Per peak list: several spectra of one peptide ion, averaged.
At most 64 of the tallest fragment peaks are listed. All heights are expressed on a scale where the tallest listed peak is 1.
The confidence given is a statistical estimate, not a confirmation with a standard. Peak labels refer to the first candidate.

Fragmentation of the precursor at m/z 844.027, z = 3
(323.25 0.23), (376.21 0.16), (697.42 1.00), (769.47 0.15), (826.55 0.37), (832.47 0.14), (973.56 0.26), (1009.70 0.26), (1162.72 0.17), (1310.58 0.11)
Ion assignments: 697.42 -> y5, 832.47 -> y14++, 1310.58 -> b12
Candidates:
1) AALEDM[Oxidation]GYRDGDTM[Oxidation]FGAPYDFR, 0.60

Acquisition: The biological material was derived from Zea mays. MS/MS fragmentation: HCD. MS2 resolution: low (0.5 m/z tolerance).